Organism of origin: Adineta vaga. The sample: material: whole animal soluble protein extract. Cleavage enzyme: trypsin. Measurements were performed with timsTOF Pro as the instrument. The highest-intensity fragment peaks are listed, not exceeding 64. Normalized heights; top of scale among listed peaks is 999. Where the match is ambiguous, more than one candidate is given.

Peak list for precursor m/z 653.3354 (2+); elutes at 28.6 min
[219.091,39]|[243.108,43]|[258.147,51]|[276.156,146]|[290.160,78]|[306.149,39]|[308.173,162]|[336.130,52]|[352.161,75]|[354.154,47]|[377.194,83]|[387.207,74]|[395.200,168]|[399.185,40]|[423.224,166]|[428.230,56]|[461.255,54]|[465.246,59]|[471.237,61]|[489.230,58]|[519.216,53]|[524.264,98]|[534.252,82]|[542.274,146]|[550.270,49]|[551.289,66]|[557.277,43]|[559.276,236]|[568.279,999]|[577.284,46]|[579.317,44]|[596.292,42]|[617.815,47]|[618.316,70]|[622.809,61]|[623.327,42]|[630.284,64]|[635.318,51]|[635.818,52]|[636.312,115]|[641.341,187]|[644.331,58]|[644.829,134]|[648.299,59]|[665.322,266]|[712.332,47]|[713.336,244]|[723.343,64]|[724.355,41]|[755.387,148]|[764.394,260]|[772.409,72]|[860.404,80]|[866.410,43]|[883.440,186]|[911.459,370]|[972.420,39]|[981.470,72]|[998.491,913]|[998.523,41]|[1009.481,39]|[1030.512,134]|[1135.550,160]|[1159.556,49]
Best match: AVHSFVNQFEK - 99%
Mods: none
Chemical formula: C60H88N16O17
Theoretical neutral mass: 1304.6513 Da
Cleavages seen: 10 of 10
Observed mass: 1304.656 Da
Order not fixed by the main ion series: none
Annotation: {"y(2)": 276.156, "y(3)": 423.224, "y(4)": 551.289, "y(5)": 665.322, "y(6)": 764.394, "y(7)": 911.459, "y(8)": 998.491, "y(9)": 1135.550, "y(9)++": 568.279, "y(10)++": 617.815, "b(3)": 308.173, "b(4)": 395.200, "b(5)": 542.274, "b(6)": 641.341, "b(7)": 755.387, "b(8)": 883.440, "b(9)": 1030.512, "b(10)": 1159.556, "y(2)-H2O": 258.147, "y(4)-NH3": 534.252, "y(5)-NH3": 648.299, "y(8)-NH3": 981.470, "y(9)-H2O++": 559.276, "b(3)-H2O": 290.160, "b(4)-H2O": 377.194, "b(5)-H2O": 524.264, "b(6)-H2O": 623.327, "b(8)-NH3": 866.410, "prec-H2O++": 644.331, "prec-NH3++": 644.829, "int NQ": 243.108, "int VHSF": 471.237, "y(10)++ isotope": 618.316}